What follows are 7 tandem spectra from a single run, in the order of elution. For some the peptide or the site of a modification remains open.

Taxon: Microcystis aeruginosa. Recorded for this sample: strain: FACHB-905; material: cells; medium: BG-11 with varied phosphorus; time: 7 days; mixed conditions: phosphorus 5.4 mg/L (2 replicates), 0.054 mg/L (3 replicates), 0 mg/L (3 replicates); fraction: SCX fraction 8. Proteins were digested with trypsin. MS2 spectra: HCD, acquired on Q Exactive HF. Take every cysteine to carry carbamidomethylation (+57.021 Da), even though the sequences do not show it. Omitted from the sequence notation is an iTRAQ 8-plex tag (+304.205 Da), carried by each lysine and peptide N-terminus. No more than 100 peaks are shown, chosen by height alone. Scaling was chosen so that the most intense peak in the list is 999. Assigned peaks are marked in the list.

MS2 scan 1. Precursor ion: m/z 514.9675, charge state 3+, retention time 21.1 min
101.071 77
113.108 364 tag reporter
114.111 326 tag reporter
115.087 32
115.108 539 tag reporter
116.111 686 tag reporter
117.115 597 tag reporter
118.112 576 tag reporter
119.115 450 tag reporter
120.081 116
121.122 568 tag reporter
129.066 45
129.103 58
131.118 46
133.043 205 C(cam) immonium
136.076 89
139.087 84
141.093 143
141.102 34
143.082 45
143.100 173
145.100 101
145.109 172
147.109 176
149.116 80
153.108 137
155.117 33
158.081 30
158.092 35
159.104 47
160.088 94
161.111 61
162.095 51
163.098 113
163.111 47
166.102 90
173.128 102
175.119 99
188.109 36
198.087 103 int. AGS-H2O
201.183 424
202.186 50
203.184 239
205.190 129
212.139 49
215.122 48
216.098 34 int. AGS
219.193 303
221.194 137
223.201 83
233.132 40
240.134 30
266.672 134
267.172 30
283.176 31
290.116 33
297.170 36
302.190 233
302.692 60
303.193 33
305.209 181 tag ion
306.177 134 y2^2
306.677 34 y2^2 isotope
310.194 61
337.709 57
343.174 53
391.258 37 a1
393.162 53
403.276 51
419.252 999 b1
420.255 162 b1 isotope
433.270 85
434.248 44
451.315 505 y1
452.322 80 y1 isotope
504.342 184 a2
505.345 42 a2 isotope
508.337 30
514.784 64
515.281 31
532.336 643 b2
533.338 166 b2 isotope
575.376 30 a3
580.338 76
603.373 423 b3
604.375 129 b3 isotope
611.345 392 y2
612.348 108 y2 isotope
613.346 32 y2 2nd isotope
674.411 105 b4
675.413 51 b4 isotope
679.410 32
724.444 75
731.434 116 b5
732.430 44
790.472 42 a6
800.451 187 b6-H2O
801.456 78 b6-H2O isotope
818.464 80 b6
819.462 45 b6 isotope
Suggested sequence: NIAAGSLCK with an M+1 precursor
Chance of being right: 0.99
Also possible: none
Taxon: Microcystis aeruginosa
Residues the ladder does not order: none

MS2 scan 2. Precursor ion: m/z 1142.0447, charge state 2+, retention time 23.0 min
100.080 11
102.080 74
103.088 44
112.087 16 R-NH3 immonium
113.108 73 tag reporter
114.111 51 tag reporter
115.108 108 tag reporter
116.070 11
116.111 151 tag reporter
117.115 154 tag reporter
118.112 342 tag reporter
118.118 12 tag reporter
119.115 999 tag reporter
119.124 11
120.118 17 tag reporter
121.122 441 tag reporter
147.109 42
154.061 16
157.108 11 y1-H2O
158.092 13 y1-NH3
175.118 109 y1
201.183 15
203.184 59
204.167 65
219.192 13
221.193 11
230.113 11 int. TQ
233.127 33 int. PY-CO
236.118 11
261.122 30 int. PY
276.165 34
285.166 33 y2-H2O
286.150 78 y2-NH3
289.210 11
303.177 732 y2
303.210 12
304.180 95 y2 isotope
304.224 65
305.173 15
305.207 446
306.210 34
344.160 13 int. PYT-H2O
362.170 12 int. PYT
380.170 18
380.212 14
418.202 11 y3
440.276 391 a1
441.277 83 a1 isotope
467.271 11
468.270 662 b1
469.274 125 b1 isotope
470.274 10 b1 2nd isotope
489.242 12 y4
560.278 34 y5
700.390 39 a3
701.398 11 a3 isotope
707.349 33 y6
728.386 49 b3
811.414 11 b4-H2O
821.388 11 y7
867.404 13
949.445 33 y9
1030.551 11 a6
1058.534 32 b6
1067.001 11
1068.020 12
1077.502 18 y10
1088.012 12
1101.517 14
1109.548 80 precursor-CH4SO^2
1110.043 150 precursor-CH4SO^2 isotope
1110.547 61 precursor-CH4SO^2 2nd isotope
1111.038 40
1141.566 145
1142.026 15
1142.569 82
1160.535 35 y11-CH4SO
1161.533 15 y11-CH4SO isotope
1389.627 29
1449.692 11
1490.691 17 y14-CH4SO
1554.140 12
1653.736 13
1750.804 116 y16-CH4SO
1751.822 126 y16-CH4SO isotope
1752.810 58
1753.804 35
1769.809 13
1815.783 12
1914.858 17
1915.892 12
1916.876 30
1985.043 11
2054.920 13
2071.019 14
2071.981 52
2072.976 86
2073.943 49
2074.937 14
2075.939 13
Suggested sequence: YPYTTQM(ox)QGANFAADQR with an M+1 precursor
Chance of being right: 0.98
Also possible: none
Taxon: Microcystis aeruginosa
Residues the ladder does not order: P2-Y3, T4-Q6, G9-A10

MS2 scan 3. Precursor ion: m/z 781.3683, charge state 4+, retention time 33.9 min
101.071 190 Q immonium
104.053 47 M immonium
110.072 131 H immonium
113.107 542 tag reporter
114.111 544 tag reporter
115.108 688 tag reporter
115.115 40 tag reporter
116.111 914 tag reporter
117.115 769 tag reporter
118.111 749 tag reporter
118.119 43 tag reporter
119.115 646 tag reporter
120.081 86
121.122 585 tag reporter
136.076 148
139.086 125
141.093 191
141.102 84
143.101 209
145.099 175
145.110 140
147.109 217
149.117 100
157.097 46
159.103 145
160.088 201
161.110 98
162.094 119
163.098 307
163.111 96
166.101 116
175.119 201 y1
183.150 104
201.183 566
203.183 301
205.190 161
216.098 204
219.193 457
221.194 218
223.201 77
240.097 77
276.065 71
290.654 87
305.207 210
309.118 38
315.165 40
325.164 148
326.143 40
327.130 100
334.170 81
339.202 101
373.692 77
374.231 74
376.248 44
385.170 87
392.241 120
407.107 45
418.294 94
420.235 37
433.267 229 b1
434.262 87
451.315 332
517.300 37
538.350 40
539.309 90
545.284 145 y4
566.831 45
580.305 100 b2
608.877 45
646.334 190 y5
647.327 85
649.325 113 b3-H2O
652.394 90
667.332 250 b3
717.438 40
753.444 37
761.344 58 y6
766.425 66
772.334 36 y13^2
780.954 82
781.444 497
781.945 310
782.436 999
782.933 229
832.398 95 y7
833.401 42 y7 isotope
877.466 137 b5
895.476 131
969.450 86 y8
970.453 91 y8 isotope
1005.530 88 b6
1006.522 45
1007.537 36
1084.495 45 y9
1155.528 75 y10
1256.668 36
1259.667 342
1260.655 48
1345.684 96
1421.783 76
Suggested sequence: QM(ox)SPLQQSQVMCDLAN(deam)HADTPICR with an M+1 precursor
Chance of being right: 0.90
Also possible: none
Taxon: Microcystis aeruginosa
Residues the ladder does not order: P4-L5, Q7-M11, C12-L14, P21-C23

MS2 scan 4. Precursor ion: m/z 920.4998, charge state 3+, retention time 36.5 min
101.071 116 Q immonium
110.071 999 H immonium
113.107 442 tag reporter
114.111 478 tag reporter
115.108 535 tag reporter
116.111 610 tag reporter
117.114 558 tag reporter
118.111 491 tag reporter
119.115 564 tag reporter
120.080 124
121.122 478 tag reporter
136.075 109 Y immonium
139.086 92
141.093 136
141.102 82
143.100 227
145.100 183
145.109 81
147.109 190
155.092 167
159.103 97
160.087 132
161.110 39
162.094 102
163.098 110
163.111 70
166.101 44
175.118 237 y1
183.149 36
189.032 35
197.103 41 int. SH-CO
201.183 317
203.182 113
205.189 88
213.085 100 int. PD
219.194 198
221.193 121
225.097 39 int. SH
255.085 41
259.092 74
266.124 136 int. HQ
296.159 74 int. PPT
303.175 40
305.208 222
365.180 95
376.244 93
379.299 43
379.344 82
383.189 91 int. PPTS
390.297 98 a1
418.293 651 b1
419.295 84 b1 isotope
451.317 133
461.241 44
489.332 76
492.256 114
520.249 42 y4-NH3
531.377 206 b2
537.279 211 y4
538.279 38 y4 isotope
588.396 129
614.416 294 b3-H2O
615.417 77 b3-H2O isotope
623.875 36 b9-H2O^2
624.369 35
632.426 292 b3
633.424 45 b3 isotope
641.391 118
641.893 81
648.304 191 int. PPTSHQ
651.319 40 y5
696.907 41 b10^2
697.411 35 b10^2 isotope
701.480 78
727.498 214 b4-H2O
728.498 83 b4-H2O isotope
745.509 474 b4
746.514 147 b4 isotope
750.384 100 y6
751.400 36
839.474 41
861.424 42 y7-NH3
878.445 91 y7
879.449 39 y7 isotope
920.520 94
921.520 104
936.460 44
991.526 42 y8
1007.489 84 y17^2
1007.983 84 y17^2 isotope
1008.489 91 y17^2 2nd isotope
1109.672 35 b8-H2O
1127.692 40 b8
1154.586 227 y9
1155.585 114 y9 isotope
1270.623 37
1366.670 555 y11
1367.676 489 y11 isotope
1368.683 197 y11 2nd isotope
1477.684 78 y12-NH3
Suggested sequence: ILTLPPTSHQPDYLQVNSQFR with an M+1 precursor
Chance of being right: 0.99
Also possible: none
Taxon: Microcystis aeruginosa
Residues the ladder does not order: P5-S8, H9-Q10, P11-D12, S18-F20

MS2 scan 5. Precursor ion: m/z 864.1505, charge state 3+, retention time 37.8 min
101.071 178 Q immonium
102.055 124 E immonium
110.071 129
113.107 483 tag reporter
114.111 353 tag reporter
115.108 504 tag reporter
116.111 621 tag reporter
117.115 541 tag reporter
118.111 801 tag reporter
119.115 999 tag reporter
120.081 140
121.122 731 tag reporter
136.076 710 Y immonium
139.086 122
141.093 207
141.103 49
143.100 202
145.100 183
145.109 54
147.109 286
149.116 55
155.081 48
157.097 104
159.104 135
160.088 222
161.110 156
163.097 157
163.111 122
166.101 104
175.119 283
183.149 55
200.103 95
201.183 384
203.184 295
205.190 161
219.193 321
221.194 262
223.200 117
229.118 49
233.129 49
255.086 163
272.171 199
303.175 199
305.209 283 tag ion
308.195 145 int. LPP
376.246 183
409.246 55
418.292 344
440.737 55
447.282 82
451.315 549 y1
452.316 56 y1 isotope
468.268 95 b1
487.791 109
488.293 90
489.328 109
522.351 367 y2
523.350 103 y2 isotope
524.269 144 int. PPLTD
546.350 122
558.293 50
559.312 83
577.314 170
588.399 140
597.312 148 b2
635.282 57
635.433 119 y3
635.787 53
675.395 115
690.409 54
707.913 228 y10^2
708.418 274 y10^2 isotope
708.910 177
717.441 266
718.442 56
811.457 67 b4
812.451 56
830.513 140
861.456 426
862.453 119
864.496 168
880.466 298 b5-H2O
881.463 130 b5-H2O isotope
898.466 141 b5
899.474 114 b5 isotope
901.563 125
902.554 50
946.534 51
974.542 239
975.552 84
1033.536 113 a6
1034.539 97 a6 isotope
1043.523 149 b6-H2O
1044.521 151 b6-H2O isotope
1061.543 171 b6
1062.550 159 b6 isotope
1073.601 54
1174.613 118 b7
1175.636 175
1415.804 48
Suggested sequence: YETLSYLPPLTDQQIAK with an M+2 precursor
Chance of being right: 0.99
Also possible: none
Taxon: Microcystis aeruginosa
Residues the ladder does not order: T3-L4, P8-Q14

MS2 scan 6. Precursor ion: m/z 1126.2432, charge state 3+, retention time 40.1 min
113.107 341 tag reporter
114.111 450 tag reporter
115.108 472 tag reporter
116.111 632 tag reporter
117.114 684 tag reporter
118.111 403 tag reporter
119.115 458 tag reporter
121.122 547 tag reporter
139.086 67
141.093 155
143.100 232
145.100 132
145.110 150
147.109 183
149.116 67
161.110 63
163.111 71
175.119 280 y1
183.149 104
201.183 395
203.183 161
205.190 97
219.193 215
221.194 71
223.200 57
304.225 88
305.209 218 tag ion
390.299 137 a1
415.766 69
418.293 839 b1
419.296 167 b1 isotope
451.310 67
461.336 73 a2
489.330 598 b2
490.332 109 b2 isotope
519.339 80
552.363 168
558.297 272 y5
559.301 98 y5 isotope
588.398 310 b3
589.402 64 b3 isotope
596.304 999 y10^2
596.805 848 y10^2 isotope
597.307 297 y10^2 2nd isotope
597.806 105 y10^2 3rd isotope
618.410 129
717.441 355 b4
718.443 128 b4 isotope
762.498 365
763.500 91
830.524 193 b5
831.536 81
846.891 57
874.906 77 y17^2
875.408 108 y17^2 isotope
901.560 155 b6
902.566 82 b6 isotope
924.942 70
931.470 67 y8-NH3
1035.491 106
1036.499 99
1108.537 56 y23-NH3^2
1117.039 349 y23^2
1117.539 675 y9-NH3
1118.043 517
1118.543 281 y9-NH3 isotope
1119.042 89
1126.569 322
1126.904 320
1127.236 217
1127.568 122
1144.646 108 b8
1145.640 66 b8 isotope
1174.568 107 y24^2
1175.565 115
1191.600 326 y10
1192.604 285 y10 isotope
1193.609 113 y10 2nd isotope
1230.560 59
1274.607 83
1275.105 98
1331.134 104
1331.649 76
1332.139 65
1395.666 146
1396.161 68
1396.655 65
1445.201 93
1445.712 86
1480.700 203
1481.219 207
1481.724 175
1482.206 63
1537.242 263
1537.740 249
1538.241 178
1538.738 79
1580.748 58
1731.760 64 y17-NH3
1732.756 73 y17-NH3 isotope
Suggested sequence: LAVELAQN(deam)GASAVVGPSGGSDGWAYRPSAQR
Chance of being right: 0.80
Also possible: LAVELAQ(deam)NGASAVVGPSGGSDGWAYRPSAQR (0.05)
Positional isomers that this scan does not fully resolve.
Taxon: Microcystis aeruginosa

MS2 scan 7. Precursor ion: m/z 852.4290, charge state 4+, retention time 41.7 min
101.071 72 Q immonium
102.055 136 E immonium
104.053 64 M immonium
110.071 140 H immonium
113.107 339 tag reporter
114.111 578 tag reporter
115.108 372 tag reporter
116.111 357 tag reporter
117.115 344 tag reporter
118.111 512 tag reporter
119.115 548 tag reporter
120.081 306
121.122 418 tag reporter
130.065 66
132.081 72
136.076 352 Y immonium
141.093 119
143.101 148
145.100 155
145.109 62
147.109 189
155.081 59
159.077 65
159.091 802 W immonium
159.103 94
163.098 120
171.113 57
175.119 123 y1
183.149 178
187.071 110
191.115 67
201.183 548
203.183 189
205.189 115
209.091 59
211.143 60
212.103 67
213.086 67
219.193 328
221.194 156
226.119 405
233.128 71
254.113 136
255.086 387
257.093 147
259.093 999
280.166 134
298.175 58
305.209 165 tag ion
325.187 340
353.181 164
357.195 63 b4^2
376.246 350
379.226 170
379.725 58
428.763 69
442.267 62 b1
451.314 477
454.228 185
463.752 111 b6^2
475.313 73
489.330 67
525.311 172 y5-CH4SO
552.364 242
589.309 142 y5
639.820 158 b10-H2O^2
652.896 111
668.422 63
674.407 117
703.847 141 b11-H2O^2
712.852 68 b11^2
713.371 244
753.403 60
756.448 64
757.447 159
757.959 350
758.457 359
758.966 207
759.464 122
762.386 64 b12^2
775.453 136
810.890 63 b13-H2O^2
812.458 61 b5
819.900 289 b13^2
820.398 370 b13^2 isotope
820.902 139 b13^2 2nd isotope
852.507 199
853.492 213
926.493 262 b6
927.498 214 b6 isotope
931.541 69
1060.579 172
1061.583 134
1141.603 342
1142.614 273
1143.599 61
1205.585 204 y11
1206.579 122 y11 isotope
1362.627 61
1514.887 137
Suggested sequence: HGVDVNPDGTQVDYIWVPGSFEVPM(ox)VAR with an M+2 precursor
Chance of being right: 0.90
Also possible: none
Taxon: Microcystis aeruginosa
Residues the ladder does not order: G2-D4, P7-Q11, Y14-V17, P18-V23, P24-A27